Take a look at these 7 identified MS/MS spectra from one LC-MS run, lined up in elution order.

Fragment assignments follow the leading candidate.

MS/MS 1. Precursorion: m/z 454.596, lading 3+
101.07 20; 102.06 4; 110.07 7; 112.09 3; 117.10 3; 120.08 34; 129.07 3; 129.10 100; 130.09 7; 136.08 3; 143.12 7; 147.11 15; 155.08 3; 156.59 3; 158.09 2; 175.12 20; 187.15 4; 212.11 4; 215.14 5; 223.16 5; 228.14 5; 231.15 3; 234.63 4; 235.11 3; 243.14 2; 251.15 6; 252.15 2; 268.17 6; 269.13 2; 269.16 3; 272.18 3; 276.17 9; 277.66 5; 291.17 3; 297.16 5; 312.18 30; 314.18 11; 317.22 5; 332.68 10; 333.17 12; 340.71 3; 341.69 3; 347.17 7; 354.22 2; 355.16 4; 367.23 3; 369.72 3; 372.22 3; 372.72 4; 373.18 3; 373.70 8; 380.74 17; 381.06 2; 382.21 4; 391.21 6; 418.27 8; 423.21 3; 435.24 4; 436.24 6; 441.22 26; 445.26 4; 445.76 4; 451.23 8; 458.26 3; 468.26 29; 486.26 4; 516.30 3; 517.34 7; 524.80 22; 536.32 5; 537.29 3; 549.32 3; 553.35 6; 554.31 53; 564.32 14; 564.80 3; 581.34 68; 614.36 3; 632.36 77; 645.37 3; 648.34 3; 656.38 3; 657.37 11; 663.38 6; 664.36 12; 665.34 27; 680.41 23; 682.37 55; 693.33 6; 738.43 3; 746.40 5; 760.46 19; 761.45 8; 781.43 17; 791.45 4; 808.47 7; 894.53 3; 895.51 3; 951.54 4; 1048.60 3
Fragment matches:
| m/z | ion |
|---|---|
| 101.07 | immonium Q |
| 102.06 | immonium E |
| 110.07 | immonium H |
| 112.09 | immonium R-NH3 |
| 155.08 | PG internal |
| 156.59 | y2 2+ |
| 158.09 | y1-NH3 |
| 175.12 | y1 |
| 212.11 | y3-H2O 2+ |
| 215.14 | LE-CO internal |
| 228.14 | VQ internal |
| 234.63 | b5 2+ |
| 243.14 | LE internal |
| 268.17 | PGL internal |
| 277.66 | y4 2+ |
| 291.17 | b6 2+ |
| 297.16 | b3-NH3 |
| 312.18 | y2 |
| 314.18 | b3 |
| 332.68 | y5-H2O 2+ |
| 333.17 | y5-NH3 2+ |
| 340.71 | b7 2+ |
| 341.69 | y5 2+ |
| 367.23 | PGLV internal |
| 382.21 | NPGL internal |
| 423.21 | y3-H2O |
| 441.22 | y3 |
| 451.23 | b5-NH3 |
| 468.26 | b5 |
| 524.80 | y9 2+ |
| 537.29 | y4-NH3 |
| 553.35 | a6 |
| 554.31 | y4 |
| 564.32 | b6-NH3 |
| 581.34 | b6 |
| 663.38 | b7-NH3 |
| 664.36 | y5-H2O |
| 665.34 | y5-NH3 |
| 680.41 | b7 |
| 682.37 | y5 |
| 781.43 | y6 |
| 791.45 | b8-NH3 |
| 808.47 | b8 |
| 894.53 | y7 |
| 951.54 | y8 |
| 1048.60 | y9 |
Match: KANPGLVQLEHR
Conf.: 0.99
Runners-up: -
Matched intensity: 55%
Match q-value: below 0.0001
Another precursor seems to contribute: FKDVTGLK [z=2] - y1 147.11, b2 276.17, y3 317.22, y4 418.27, y5 517.34, y6 632.36, b6 648.34, y7 760.46

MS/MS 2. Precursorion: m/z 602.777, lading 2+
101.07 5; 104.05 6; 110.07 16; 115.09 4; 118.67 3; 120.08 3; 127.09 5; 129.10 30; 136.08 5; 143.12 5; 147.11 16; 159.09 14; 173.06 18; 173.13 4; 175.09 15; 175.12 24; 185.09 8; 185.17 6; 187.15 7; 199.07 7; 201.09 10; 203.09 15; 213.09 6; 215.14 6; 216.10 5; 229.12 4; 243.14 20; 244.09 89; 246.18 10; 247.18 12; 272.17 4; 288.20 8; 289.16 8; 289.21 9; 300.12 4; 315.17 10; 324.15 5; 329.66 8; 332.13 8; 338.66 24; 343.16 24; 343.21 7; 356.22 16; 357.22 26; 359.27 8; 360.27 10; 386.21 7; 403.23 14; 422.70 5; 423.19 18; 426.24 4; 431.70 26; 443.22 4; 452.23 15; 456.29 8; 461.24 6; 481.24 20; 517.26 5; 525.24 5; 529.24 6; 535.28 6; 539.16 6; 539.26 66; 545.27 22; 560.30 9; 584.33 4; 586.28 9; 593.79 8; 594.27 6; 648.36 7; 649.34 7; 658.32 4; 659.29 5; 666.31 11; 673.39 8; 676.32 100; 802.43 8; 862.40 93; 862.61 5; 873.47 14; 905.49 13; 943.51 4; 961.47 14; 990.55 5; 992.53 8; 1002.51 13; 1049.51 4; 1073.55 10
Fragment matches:
| m/z | ion |
|---|---|
| 110.07 | immonium H |
| 136.08 | immonium Y |
| 159.09 | immonium W |
| 173.06 | b2 |
| 175.12 | y1 |
| 216.10 | a3 |
| 244.09 | b3 |
| 289.16 | y3 |
| 315.17 | a4 |
| 324.15 | WH internal |
| 329.66 | y6-H2O 2+ |
| 338.66 | y6 2+ |
| 343.16 | b4 |
| 422.70 | y7-H2O 2+ |
| 423.19 | y7-NH3 2+ |
| 431.70 | y7 2+ |
| 452.23 | y4 |
| 481.24 | y8 2+ |
| 529.24 | b5 |
| 539.26 | y5 |
| 545.27 | y10 2+ |
| 593.79 | precursor-H2O 2+ |
| 594.27 | precursor-NH3 2+ |
| 659.29 | y6-NH3 |
| 666.31 | b6 |
| 676.32 | y6 |
| 862.40 | y7 |
| 961.47 | y8 |
Match: DGAVWHSYGGR
Conf.: 0.90
Runners-up: -
Matched intensity: 57%
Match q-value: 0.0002
Another precursor seems to contribute: DPSGTVLSTAEK [z=2] - y1 147.11, b2 213.09, b3 300.12, y5 535.28, y6 648.36, y9 905.49, y10 992.53

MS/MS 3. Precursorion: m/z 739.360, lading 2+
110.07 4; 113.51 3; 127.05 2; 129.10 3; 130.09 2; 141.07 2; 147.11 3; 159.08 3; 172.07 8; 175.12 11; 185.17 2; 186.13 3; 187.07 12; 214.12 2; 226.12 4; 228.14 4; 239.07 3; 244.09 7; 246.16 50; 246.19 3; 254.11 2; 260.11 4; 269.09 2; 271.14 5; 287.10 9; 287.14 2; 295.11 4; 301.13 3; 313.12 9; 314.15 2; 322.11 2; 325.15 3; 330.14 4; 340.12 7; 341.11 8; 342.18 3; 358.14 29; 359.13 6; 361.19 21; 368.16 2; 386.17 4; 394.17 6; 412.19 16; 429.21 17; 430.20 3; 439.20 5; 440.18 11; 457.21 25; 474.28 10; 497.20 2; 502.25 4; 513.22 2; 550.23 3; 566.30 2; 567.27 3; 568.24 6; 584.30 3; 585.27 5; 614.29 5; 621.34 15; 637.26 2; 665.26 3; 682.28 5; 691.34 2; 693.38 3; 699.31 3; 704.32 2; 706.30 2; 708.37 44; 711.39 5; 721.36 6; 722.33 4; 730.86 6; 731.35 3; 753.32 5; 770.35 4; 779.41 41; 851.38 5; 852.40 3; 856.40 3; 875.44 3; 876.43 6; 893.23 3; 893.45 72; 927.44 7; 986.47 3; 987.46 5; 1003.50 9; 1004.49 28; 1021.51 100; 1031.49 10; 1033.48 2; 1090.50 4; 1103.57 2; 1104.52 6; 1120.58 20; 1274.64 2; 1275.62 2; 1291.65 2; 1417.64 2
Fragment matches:
| m/z | ion |
|---|---|
| 159.08 | a2 |
| 172.07 | GN internal |
| 175.12 | y1 |
| 186.13 | NV-CO internal |
| 187.07 | b2 |
| 214.12 | NV internal |
| 228.14 | VQ internal |
| 244.09 | b3 |
| 246.16 | y2 |
| 271.14 | GNV internal |
| 287.10 | DGN internal |
| 314.15 | QNA internal |
| 330.14 | a4 |
| 340.12 | b4-H2O |
| 341.11 | b4-NH3 |
| 342.18 | NVQ internal |
| 358.14 | b4 |
| 361.19 | y3 |
| 386.17 | DGNV internal |
| 429.21 | a5 |
| 439.20 | b5-H2O |
| 440.18 | b5-NH3 |
| 457.21 | b5 |
| 502.25 | y9-H2O 2+ |
| 568.24 | b6-NH3 |
| 585.27 | b6 |
| 621.34 | y5 |
| 682.28 | b7-NH3 |
| 691.34 | y6-NH3 |
| 699.31 | b7 |
| 708.37 | y6 |
| 753.32 | b8-NH3 |
| 770.35 | b8 |
| 779.41 | y7 |
| 875.44 | y8-H2O |
| 876.43 | y8-NH3 |
| 893.45 | y8 |
| 1003.50 | y9-H2O |
| 1004.49 | y9-NH3 |
| 1021.51 | y9 |
| 1120.58 | y10 |
| 1291.65 | y12 |
Match: ADGNVQNASFIDAR
Conf.: 0.99
Runners-up: -
Matched intensity: 74%
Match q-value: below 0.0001

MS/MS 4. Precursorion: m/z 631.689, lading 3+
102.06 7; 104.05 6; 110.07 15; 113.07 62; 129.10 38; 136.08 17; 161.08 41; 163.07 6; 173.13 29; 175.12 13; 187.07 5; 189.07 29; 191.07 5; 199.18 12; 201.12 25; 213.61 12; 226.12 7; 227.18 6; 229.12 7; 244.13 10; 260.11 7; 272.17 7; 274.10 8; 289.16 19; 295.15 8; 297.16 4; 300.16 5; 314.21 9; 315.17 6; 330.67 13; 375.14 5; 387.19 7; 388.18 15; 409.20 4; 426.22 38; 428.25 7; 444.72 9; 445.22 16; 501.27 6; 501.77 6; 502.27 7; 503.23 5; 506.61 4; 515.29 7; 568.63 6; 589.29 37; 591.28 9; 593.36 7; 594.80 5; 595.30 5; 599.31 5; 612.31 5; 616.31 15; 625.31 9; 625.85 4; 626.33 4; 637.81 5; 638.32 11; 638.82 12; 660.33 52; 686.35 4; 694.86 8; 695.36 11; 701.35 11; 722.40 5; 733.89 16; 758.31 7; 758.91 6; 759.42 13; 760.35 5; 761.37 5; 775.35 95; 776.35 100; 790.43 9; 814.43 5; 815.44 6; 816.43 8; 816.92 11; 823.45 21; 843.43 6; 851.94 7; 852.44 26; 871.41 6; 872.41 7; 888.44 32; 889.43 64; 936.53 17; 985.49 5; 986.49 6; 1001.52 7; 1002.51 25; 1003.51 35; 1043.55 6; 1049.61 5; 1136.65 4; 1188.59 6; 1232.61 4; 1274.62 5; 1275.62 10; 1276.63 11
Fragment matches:
| m/z | ion |
|---|---|
| 102.06 | immonium E |
| 110.07 | immonium H |
| 173.13 | a2 |
| 175.12 | y1 |
| 201.12 | b2 |
| 272.17 | y2 |
| 314.21 | b3 |
| 593.36 | y5 |
| 625.85 | y11 2+ |
| 722.40 | y6 |
| 733.89 | y13 2+ |
| 790.43 | y14 2+ |
| 823.45 | y7 |
| 936.53 | y8 |
| 1049.61 | y9 |
| 1136.65 | y10 |
Match: SIILSENSLITEHALPR
Conf.: 0.90
Runners-up: -
Matched intensity: 14%
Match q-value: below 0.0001

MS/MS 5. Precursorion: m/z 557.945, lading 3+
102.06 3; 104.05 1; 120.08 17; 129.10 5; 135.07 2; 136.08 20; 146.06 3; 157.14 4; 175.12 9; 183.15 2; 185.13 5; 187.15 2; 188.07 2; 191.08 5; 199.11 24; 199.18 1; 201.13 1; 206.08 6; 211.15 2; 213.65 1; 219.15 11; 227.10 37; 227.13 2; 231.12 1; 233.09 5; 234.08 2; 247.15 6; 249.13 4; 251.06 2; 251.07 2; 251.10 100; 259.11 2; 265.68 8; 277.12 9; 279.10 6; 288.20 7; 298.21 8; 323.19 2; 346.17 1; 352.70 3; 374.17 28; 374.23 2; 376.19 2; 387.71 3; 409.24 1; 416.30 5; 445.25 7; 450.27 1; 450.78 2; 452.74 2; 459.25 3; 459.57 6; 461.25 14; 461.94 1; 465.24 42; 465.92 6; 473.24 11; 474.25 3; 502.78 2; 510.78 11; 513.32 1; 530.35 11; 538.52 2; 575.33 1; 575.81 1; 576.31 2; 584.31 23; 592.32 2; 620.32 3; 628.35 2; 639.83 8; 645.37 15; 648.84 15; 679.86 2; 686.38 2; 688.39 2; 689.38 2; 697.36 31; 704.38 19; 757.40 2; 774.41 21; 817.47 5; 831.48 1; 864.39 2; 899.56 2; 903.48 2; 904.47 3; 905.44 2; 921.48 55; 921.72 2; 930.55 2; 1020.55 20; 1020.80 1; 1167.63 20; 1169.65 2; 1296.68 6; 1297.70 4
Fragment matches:
| m/z | ion |
|---|---|
| 102.06 | immonium E |
| 120.08 | immonium F |
| 136.08 | immonium Y |
| 175.12 | y1 |
| 199.11 | PE-CO internal |
| 219.15 | FV-CO internal |
| 227.10 | PE internal |
| 247.15 | FV internal |
| 249.13 | EF-CO internal |
| 251.10 | a2 |
| 259.11 | EF-H2O internal |
| 265.68 | y4 2+ |
| 277.12 | EF internal |
| 279.10 | b2 |
| 288.20 | y2 |
| 323.19 | y5 2+ |
| 374.17 | PEF internal |
| 387.71 | y6 2+ |
| 416.30 | y3 |
| 461.25 | y7 2+ |
| 465.24 | y11 3+ |
| 473.24 | PEFV internal |
| 510.78 | y8 2+ |
| 513.32 | y4-NH3 |
| 530.35 | y4 |
| 584.31 | y9 2+ |
| 628.35 | y5-NH3 |
| 639.83 | y10-H2O 2+ |
| 645.37 | y5 |
| 648.84 | y10 2+ |
| 697.36 | y11 2+ |
| 757.40 | y6-NH3 |
| 774.41 | y6 |
| 903.48 | y7-H2O |
| 904.47 | y7-NH3 |
| 921.48 | y7 |
| 1020.55 | y8 |
| 1167.63 | y9 |
| 1296.68 | y10 |
Match: DYPEFVFEDNKIR
Conf.: 0.99
Runners-up: -
Matched intensity: 79%
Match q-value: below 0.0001

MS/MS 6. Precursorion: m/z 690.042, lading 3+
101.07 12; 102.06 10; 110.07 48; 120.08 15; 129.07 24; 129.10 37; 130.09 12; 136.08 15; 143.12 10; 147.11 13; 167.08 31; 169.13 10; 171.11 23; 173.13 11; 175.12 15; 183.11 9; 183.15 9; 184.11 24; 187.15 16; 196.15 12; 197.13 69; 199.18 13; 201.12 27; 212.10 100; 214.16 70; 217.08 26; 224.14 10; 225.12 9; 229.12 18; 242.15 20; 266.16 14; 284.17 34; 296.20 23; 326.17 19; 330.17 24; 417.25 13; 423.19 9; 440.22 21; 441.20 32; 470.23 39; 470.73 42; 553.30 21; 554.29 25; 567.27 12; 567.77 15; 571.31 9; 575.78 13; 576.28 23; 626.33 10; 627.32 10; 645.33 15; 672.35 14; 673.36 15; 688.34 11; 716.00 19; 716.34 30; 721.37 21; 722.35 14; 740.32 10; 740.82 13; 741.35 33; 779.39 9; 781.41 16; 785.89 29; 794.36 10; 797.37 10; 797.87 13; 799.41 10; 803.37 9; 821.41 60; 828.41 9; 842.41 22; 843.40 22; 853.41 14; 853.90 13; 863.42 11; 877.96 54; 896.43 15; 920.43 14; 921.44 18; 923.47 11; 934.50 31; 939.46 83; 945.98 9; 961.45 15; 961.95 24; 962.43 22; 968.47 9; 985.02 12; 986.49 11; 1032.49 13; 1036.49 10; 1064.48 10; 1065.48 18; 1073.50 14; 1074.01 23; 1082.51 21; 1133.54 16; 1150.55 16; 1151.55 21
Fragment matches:
| m/z | ion |
|---|---|
| 102.06 | immonium E |
| 173.13 | a2 |
| 175.12 | y1 |
| 183.11 | b2-H2O |
| 201.12 | b2 |
| 296.20 | b3-H2O |
| 417.25 | y3 |
| 627.32 | y10-H2O 2+ |
| 721.37 | y12 2+ |
| 785.89 | y13 2+ |
| 821.41 | y14 2+ |
| 877.96 | y15 2+ |
| 934.50 | y16 2+ |
| 968.47 | y8-H2O |
| 985.02 | y17 2+ |
| 986.49 | y8 |
Match: VTILAEVAERPEDIDIER
Conf.: 0.99
Runners-up: -
Matched intensity: 17%
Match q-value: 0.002
Another precursor seems to contribute: QITDLLDAAGM[+15.9949]KYHVYDETIPNPTDENVHK [z=5] - y1 147.11, b2 242.15, y2 284.17, b5 571.31, y5 626.33, y6 741.35, y7 842.41, y8 939.46, y10 1150.55

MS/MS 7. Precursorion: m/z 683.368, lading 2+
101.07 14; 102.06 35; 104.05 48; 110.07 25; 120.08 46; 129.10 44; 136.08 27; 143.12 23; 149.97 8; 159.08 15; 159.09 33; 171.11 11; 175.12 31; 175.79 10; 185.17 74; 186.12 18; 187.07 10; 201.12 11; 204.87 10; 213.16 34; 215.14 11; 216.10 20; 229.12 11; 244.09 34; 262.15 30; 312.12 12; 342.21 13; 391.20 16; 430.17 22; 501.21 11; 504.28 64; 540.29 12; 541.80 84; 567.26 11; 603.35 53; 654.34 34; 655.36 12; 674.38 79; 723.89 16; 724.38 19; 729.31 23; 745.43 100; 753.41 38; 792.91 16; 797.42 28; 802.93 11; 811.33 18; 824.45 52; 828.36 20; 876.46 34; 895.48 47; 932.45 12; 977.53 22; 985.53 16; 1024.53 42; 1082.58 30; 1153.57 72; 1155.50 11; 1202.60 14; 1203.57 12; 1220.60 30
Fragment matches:
| m/z | ion |
|---|---|
| 102.06 | immonium E |
| 120.08 | immonium F |
| 175.12 | y1 |
| 185.17 | a2 |
| 213.16 | b2 |
| 342.21 | b3 |
| 540.29 | y4 |
| 654.34 | y5 |
| 753.41 | y6 |
| 824.45 | y7 |
| 895.48 | y8 |
| 1024.53 | y9 |
| 1153.57 | y10 |
Match: LVEEAAVNAFFR
Conf.: 0.99
Runners-up: -
Matched intensity: 30%
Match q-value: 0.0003
Another precursor seems to contribute: NEWANNVGGETMAAVIESR [z=3] - b2 244.09, y2 262.15, y3 391.20, b4 501.21, y4 504.28, y5 603.35, y6 674.38, y7 745.43, b7 828.36, y8 876.46, y12 1220.60

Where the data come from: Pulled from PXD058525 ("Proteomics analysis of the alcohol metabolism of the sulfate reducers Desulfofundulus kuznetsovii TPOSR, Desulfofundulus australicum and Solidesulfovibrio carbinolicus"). Protease: trypsin. Tandem mass spectra were obtained on Orbitrap Exploris 480 by means of HCD fragmentation.